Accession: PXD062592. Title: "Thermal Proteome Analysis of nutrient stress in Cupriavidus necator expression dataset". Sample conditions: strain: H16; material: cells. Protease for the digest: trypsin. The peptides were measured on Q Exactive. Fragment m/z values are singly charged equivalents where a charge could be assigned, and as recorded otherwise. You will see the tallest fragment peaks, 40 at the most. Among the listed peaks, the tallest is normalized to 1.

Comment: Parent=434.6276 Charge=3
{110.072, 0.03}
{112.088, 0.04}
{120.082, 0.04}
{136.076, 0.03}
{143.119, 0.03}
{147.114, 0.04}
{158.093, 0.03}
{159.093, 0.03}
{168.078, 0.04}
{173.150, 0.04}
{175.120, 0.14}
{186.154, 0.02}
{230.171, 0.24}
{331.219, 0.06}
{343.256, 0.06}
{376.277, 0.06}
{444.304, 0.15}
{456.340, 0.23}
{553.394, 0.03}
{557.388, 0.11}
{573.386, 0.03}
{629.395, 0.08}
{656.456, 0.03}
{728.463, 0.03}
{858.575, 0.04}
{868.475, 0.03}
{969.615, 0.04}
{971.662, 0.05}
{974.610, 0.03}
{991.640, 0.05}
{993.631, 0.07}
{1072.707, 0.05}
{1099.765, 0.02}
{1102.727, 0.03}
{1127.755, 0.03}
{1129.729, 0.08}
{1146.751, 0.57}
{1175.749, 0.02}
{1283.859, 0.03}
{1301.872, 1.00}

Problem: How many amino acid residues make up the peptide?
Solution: A total of 7 residues.

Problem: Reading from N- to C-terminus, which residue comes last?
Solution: Arginine [R].

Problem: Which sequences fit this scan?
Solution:
#1 (+229.16)-TIIVNK(+229.16)R: secure, 99%

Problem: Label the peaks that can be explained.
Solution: 175.12 is y1+ | 858.58 is y5+ | 971.66 is y6+ | 331.22 is b1+ | 444.30 is b2+ | 557.39 is b3+ | 656.46 is b4+ | 1127.76 is b6+ | 158.09 is y1-NH3+ | 629.40 is y3-NH3+ | 728.46 is y4-NH3+ | 1099.77 is a6+ | 1301.87 is parent+ | 112.09 is imm(R-NH3) | 230.17 is cleaved tag

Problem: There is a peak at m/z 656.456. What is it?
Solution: The peak at m/z 656.456 is b4+: the first 4 residues (TIIV), charge 1+.

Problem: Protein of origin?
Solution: NAD(P) transhydrogenase subunit beta (pntB3, Q0K715), residues 446 to 452; number of other genes with the same peptide: 2.

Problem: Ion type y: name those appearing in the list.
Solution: y1, y5 and y6.

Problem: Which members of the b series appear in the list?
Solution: b1, b2, b3, b4 and b6.